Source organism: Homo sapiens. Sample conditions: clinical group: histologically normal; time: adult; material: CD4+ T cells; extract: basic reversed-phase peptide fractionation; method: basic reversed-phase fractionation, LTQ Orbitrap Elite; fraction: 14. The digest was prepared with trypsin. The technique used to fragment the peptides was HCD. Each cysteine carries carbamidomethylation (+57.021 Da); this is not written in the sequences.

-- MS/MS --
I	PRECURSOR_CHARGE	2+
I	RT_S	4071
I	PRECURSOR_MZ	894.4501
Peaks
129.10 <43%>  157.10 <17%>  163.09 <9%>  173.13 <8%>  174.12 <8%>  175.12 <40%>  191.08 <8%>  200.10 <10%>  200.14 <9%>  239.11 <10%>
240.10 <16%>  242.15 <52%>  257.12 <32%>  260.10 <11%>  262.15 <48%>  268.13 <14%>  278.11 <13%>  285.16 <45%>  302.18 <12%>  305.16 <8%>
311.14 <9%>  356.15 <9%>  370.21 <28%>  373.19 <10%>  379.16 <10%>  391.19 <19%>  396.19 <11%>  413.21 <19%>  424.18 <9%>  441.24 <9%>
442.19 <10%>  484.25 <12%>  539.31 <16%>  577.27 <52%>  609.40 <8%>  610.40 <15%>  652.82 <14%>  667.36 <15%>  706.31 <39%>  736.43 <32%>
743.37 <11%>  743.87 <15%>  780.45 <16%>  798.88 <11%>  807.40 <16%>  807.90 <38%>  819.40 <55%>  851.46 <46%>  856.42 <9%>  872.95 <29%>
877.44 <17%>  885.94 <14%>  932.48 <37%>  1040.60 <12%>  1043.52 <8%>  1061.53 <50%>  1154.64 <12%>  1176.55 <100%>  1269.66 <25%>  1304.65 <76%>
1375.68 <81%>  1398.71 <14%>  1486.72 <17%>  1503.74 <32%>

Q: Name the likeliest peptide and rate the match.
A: {"(+43.01)-LQQAKDEILEWESR": "99%"}

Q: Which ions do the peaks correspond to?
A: y1 +R 175.12 | y2 +S 262.15 | y3 +E 391.19 | y4 +W 577.27 | y5 +E 706.31 | y6 +L 819.40 | y7 +I 932.48 | y8 +E 1061.53 | y9 +D 1176.55 | y10 +K 1304.65 | y10++ 652.82 | y11 +A 1375.68 | y12 +Q 1503.74 | b1 +(+43.01)-L 157.10 | b2 +Q 285.16 | b3 +Q 413.21 | b4 +A 484.25 | b7 +KDE 856.42 | b13++ 807.40 | y8-H2O 1043.52 | y12-NH3 1486.72 | y12-H2O++ 743.37 | y12-NH3++ 743.87 | y13-NH3++ 807.90 | b2-NH3 268.13 | b3-NH3 396.19 | b13-NH3++ 798.88 | a1 129.10 | prec-NH3++ 885.94 | internal-QA 200.10 | internal-AK 200.14 | internal-QQ 257.12

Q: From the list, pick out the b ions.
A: b1, b2, b3, b4, b7 and b13.

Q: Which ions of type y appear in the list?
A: y1, y2, y3, y4, y5, y6, y7, y8, y9, y10, y11 and y12.

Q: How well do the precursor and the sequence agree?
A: That is an error of +0.4 ppm, since the calculated m/z is 894.4498.